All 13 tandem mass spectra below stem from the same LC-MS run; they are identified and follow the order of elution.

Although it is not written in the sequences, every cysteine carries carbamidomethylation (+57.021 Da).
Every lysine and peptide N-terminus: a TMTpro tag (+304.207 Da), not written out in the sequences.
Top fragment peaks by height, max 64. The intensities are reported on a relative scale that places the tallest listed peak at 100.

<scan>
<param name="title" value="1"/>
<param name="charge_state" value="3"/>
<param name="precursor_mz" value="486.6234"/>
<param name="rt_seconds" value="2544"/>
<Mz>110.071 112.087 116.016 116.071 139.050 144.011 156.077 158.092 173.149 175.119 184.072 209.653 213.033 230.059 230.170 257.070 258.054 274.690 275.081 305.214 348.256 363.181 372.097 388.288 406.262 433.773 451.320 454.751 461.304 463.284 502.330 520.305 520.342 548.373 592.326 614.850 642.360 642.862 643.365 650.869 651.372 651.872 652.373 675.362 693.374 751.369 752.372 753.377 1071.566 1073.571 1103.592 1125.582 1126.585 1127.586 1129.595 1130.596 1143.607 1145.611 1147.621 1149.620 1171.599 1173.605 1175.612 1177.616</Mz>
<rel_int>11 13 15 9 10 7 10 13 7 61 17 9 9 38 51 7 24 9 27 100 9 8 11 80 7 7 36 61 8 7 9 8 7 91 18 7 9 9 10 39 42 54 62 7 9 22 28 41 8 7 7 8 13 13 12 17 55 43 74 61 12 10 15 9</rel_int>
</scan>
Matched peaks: 175.119 is y1; 433.773 is y5++; 406.262 is b1; 463.284 is b2; 592.326 is b3; 693.374 is b4; 158.092 is y1-NH3; 675.362 is b4-H2O; 112.087 is immonium R-NH3; 305.214 is intact tag
Matches:
#1 TGETASKR [probable, 90%]

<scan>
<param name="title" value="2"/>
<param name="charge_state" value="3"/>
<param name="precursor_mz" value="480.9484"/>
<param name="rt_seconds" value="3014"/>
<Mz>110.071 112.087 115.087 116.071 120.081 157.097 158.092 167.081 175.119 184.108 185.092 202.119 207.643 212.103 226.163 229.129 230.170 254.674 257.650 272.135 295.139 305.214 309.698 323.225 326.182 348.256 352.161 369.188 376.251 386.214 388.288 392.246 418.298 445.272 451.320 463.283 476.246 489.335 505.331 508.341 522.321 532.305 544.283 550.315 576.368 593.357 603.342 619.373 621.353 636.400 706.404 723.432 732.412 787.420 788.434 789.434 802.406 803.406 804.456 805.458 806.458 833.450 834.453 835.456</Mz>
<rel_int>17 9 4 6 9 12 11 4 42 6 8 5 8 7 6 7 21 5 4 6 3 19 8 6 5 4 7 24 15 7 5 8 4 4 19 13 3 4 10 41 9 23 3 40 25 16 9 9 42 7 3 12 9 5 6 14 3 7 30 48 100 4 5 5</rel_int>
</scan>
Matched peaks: 451.320 is y1; 226.163 is y1++; 508.341 is y2; 254.674 is y2++; 636.400 is y3; 723.432 is y4; 376.251 is b1; 463.283 is b2; 550.315 is b3; 621.353 is b4; 619.373 is y3-NH3; 706.404 is y4-NH3; 445.272 is b2-H2O; 532.305 is b3-H2O; 603.342 is b4-H2O; 787.420 is b6-H2O; 348.256 is a1; 522.321 is a3; 593.357 is a4; 305.214 is intact tag
Matches:
#1 ASSAPSQGK [secure, 99%]

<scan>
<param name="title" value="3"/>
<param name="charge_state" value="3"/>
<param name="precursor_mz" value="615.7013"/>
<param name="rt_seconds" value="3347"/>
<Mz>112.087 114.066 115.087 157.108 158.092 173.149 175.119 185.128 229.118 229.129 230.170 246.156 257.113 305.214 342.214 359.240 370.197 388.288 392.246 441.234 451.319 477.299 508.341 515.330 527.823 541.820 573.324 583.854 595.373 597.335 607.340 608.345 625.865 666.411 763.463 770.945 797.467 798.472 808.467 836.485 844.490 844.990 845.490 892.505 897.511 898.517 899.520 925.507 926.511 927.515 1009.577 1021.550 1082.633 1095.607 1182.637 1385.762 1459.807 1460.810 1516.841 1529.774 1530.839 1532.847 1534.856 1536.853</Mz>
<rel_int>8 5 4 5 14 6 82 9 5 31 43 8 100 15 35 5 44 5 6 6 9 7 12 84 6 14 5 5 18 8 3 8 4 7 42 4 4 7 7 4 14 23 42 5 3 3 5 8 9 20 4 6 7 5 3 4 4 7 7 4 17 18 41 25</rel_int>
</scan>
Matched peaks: 451.319 is y1; 508.341 is y2; 595.373 is y3; 666.411 is y4; 763.463 is y5; 892.505 is y6; 1021.550 is y7; 392.246 is b1; 477.299 is b3++; 1082.633 is b4; 541.820 is b4++; 625.865 is b6++; 305.214 is intact tag
Matches:
#1 SKEEPASGK [probable, 90%]

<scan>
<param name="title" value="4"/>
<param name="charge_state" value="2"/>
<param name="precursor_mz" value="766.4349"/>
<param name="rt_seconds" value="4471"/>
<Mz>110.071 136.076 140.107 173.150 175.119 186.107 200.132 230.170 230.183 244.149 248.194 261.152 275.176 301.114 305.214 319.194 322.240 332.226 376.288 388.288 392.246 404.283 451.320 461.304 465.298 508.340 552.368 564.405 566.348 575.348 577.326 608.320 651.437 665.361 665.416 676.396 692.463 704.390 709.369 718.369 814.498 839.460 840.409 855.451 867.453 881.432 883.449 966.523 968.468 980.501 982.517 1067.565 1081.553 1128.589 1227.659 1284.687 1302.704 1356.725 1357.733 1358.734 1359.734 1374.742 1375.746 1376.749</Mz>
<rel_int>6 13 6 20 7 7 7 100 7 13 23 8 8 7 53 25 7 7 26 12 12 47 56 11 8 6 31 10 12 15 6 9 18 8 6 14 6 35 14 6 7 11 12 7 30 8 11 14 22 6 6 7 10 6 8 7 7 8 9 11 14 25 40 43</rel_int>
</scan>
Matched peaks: 451.320 is y1; 564.405 is y2; 692.463 is y3; 392.246 is b1; 608.320 is b3; 709.369 is b4; 840.409 is b5; 968.468 is b6; 1081.553 is b7; 305.214 is intact tag
Matches:
#1 SSETMQLK [probable, 90%]

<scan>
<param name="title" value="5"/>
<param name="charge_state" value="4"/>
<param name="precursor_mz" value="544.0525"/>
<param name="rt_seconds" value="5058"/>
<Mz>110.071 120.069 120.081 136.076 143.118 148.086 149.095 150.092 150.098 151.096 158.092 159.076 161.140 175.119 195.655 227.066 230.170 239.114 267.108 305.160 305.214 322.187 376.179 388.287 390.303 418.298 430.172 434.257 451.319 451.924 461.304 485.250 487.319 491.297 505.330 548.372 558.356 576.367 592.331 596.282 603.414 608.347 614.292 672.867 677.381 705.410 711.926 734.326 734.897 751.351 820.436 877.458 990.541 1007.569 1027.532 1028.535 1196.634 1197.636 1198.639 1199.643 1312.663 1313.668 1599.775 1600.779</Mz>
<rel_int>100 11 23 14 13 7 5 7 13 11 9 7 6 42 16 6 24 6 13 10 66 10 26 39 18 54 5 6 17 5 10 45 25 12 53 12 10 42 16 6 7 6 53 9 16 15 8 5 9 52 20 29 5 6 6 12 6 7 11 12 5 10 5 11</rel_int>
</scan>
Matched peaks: 175.119 is y1; 322.187 is y2; 485.250 is y3; 614.292 is y4; 751.351 is y5; 376.179 is y5++; 592.331 is y6++; 677.381 is y8++; 451.924 is y8+++; 734.897 is y9++; 418.298 is b1; 505.330 is b2; 576.367 is b3; 705.410 is b4; 820.436 is b5; 877.458 is b6; 990.541 is b7; 711.926 is b8++; 158.092 is y1-NH3; 305.160 is y2-NH3; 596.282 is y4-H2O; 734.326 is y5-NH3; 487.319 is b2-H2O; 558.356 is b3-H2O; 390.303 is a1; 548.372 is a3; 159.076 is SA internal; 239.114 is HE-CO internal; 267.108 is HE internal; 430.172 is HEY internal; 603.414 is GLK internal; 110.071 is immonium H; 120.081 is immonium F; 136.076 is immonium Y; 305.214 is intact tag
Matches:
#1 ISAEDGLKHEYFR [secure, 99%]

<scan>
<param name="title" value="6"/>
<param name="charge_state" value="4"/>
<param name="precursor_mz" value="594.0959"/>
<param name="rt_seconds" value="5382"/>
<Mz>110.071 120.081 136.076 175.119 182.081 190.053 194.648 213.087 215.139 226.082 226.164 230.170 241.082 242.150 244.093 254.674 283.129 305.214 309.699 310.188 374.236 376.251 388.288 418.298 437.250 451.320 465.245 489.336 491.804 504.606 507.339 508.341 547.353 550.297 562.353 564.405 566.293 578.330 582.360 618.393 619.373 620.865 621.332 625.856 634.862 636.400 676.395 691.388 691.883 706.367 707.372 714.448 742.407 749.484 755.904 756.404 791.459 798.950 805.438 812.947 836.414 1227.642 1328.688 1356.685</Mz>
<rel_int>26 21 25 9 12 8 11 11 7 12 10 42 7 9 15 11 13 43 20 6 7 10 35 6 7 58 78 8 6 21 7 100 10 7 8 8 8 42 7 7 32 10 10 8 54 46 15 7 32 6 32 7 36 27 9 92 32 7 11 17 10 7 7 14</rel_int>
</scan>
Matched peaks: 451.320 is y1; 226.164 is y1++; 508.341 is y2; 254.674 is y2++; 636.400 is y3; 749.484 is y4; 465.245 is b1; 578.330 is b2; 707.372 is b3; 836.414 is b4; 634.862 is b5++; 691.883 is b6++; 756.404 is b7++; 812.947 is b8++; 618.393 is y3-H2O; 619.373 is y3-NH3; 310.188 is y3-NH3++; 625.856 is b5-H2O++; 437.250 is a1; 226.082 is NE-H2O internal; 242.150 is LQ internal; 244.093 is NE internal; 547.353 is KN internal; 562.353 is EK internal; 676.395 is EKN internal; 805.438 is EEKN internal; 305.214 is intact tag
Matches:
#1 CLEEKNEILQGK [secure, 99%]

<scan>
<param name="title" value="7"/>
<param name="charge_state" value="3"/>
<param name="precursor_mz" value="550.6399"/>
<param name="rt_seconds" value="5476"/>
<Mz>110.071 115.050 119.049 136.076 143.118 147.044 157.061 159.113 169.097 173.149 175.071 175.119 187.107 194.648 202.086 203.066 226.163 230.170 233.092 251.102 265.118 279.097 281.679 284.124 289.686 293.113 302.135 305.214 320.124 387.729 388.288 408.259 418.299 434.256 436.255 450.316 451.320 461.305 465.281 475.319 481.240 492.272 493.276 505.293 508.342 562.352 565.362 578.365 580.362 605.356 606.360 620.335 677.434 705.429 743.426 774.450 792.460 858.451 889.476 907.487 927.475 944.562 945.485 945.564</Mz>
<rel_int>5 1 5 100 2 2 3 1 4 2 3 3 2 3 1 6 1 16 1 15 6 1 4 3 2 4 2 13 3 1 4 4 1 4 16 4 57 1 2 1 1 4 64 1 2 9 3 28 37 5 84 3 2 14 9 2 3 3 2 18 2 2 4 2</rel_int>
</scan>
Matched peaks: 451.320 is y1; 226.163 is y1++; 580.362 is y2; 743.426 is y3; 858.451 is y4; 945.485 is y5; 436.255 is b1; 493.276 is b2; 606.360 is b3; 705.429 is b4; 792.460 is b5; 907.487 is b6; 562.352 is y2-H2O; 281.679 is y2-H2O++; 927.475 is y5-H2O; 774.450 is b5-H2O; 889.476 is b6-H2O; 408.259 is a1; 465.281 is a2; 578.365 is a3; 677.434 is a4; 159.113 is VS-CO internal; 169.097 is VS-H2O internal; 175.071 is SD-CO internal; 187.107 is VS internal; 203.066 is SD internal; 251.102 is DY-CO internal; 265.118 is YE-CO internal; 279.097 is DY internal; 284.124 is VSD-H2O internal; 293.113 is YE internal; 302.135 is VSD internal; 136.076 is immonium Y; 305.214 is intact tag
Matches:
#1 MGIVSDYEK [secure, 99%]

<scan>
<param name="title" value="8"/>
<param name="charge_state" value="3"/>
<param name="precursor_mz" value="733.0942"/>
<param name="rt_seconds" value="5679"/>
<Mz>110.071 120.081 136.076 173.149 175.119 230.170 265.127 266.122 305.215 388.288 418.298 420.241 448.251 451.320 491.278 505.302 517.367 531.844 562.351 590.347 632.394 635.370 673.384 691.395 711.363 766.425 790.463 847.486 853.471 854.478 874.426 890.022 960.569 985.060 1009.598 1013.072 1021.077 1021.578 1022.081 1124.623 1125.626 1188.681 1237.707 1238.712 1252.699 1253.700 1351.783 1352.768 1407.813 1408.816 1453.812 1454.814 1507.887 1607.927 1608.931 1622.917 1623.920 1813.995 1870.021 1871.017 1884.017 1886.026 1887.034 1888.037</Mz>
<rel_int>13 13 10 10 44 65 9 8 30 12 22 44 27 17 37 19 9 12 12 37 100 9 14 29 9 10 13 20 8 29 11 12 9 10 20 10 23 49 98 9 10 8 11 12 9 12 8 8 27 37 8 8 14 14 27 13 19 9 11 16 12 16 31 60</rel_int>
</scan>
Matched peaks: 175.119 is y1; 448.251 is y4; 1009.598 is y6; 505.302 is y6++; 1124.623 is y7; 1237.707 is y8; 1407.813 is y10; 1607.927 is y12; 420.241 is b1; 491.278 is b2; 590.347 is b3; 691.395 is b4; 790.463 is b5; 847.486 is b6; 960.569 is b7; 1188.681 is b9; 673.384 is b4-H2O; 562.351 is a3; 305.215 is intact tag; 1125.626 is y7 isotope; 1238.712 is y8 isotope; 1408.816 is y10 isotope
Matches:
#1 DAVTVGLLDKETATR [secure, 99%]

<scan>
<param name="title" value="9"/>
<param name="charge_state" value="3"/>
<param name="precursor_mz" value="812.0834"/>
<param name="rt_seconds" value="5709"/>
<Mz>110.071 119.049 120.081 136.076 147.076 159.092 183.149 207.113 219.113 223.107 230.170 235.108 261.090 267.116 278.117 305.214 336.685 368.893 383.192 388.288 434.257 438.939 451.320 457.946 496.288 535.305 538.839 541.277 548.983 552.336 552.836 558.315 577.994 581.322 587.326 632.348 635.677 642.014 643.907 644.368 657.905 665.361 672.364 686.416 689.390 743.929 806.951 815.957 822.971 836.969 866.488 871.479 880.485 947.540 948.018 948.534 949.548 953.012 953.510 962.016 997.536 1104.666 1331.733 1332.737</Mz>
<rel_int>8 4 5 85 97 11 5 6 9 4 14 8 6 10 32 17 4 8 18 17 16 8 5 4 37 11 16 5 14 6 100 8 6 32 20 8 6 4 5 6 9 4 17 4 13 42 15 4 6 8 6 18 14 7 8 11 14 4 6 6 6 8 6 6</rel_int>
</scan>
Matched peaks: 147.076 is y1; 278.117 is y2; 434.257 is b1; 535.305 is b2; 672.364 is b3; 336.685 is b3++; 1104.666 is b4; 552.836 is b4++; 657.905 is b6++; 686.416 is b7++; 743.929 is b8++; 836.969 is b9++; 880.485 is b10++; 962.016 is b11++; 997.536 is b12++; 261.090 is y2-NH3; 871.479 is b10-H2O++; 953.012 is b11-H2O++; 953.510 is b11-NH3++; 644.368 is a3; 207.113 is YA-CO internal; 235.108 is YA internal; 383.192 is PLGD internal; 110.071 is immonium H; 136.076 is immonium Y; 159.092 is immonium W; 305.214 is intact tag
Matches:
#1 ETHKPLGDWSYAYMQ [secure, 99%]

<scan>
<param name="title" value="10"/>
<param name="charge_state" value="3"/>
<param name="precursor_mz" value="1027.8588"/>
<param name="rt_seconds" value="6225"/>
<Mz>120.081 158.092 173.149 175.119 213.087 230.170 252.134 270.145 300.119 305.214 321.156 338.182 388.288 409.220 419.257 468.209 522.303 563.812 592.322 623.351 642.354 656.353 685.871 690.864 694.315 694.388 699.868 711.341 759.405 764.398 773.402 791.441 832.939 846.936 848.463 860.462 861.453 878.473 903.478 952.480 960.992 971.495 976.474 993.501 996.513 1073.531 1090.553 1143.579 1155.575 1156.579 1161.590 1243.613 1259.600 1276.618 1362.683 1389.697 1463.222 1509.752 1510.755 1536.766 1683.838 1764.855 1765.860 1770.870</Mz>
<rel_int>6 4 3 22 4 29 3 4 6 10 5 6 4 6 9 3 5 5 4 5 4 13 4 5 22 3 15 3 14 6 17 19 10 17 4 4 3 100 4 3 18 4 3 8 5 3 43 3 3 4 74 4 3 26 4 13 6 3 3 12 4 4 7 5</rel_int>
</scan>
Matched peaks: 175.119 is y1; 338.182 is y2; 409.220 is y3; 522.303 is y4; 623.351 is y5; 694.388 is y6; 791.441 is y7; 878.473 is y8; 993.501 is y9; 1090.553 is y10; 1161.590 is y11; 1276.618 is y12; 1389.697 is y13; 1536.766 is y14; 1683.838 is y15; 1770.870 is y16; 419.257 is b1; 694.315 is b3; 563.812 is b4++; 592.322 is b5++; 656.353 is b6++; 699.868 is b7++; 773.402 is b8++; 846.936 is b9++; 903.478 is b10++; 960.992 is b11++; 996.513 is b12++; 158.092 is y1-NH3; 321.156 is y2-NH3; 860.462 is y8-H2O; 861.453 is y8-NH3; 976.474 is y9-NH3; 1073.531 is y10-NH3; 1143.579 is y11-H2O; 1259.600 is y12-NH3; 690.864 is b7-H2O++; 764.398 is b8-H2O++; 952.480 is b11-NH3++; 213.087 is PD internal; 252.134 is PAT-H2O internal; 270.145 is PAT internal; 300.119 is PDS internal; 468.209 is PDSPA internal; 120.081 is immonium F; 305.214 is intact tag
Matches:
#1 NCDKGQSFFIDAPDSPATLAYR [secure, 99%]

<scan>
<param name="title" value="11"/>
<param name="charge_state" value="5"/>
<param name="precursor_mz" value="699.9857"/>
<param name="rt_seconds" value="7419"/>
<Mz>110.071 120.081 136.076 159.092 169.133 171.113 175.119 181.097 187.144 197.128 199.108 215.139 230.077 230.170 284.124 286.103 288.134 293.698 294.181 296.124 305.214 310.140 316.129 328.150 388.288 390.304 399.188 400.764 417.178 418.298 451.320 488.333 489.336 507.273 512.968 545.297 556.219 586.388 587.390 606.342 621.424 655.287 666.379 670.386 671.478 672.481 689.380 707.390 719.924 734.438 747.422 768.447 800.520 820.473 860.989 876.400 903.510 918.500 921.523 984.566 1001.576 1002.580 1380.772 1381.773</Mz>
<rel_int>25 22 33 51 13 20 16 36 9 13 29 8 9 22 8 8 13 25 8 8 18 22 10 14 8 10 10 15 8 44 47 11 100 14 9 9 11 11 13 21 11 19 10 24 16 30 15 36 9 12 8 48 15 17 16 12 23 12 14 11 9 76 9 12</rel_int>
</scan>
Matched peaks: 175.119 is y1; 670.386 is y8++; 719.924 is y9++; 768.447 is y10++; 860.989 is y13++; 918.500 is y14++; 507.273 is b2; 606.342 is b3; 707.390 is b4; 820.473 is b5; 921.523 is b6; 689.380 is b4-H2O; 903.510 is b6-H2O; 230.077 is DGG internal; 417.178 is TWE internal; 136.076 is immonium Y; 159.092 is immonium W; 305.214 is intact tag
Matches:
#1 DSVTITWEIPTIDGGAPVNNYIVEKR [probable, 90%]

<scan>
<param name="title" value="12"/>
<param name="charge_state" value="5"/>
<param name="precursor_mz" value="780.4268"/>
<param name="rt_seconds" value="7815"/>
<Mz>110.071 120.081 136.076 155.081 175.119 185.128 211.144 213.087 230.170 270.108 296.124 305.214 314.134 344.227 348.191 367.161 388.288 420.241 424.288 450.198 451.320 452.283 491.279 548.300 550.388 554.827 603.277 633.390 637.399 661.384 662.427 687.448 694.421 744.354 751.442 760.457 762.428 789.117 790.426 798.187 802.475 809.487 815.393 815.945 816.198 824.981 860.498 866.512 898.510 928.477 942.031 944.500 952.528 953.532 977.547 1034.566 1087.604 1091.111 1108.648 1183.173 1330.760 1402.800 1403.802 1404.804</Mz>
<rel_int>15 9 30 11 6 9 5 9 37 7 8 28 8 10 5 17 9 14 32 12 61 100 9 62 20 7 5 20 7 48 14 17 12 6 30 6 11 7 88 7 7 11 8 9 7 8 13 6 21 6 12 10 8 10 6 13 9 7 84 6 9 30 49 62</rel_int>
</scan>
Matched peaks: 451.320 is y1; 550.388 is y2; 687.448 is y3; 344.227 is y3++; 802.475 is y4; 1087.604 is y7; 760.457 is y8++; 824.981 is y9++; 860.498 is y10++; 942.031 is y11++; 977.547 is y12++; 1034.566 is y13++; 1091.111 is y14++; 1183.173 is y16++; 789.117 is y16+++; 420.241 is b1; 491.279 is b2; 548.300 is b3; 661.384 is b4; 790.426 is b5; 944.500 is b7; 633.390 is a4; 762.428 is a5; 155.081 is PG internal; 185.128 is LA internal; 213.087 is PD internal; 270.108 is GPD internal; 296.124 is PDT-H2O internal; 314.134 is PDT internal; 348.191 is YLA internal; 367.161 is PGPD internal; 110.071 is immonium H; 136.076 is immonium Y; 305.214 is intact tag
Matches:
#1 DAGIEPGPDTYLALLNAYAEKGDIDHVK [secure, 99%]
Looks chimeric with: FPLFGGWK (2+, m/z 780.47): 637.399 is y2; 694.421 is y3; 751.442 is y4; 809.487 is b4; 866.512 is b5; 898.510 is y5; 1108.648 is y7

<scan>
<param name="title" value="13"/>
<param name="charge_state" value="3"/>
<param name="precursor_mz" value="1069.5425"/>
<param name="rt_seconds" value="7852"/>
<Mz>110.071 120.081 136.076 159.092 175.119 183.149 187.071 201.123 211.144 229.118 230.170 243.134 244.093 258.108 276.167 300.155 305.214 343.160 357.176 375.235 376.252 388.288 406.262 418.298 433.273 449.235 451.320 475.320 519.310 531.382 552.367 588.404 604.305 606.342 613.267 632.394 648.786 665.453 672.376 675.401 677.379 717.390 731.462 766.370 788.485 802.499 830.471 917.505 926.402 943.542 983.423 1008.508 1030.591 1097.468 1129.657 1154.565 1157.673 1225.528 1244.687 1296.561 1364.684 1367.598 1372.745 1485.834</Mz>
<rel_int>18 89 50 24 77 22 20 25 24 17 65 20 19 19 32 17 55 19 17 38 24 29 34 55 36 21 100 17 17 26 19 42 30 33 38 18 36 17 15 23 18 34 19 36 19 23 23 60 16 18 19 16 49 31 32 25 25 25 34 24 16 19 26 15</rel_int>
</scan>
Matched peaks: 175.119 is y1; 276.167 is y2; 1008.508 is y8; 1364.684 is y12; 406.262 is b1; 677.379 is b4; 1154.565 is b9; 475.320 is a2; 120.081 is immonium F; 136.076 is immonium Y; 305.214 is intact tag
Matches:
#1 TPSSYGAGELLDFSLADAVNQEFLTTR [probable, 90%]

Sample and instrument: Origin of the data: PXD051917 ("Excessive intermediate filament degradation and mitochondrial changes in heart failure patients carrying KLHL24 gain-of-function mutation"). The specimen is from Homo sapiens. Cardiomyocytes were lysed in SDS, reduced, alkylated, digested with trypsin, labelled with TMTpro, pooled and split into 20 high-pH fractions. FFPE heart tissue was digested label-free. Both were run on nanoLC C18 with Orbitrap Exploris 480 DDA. The proteins underwent trypsin digestion. Instrument: Orbitrap Exploris 480, HCD.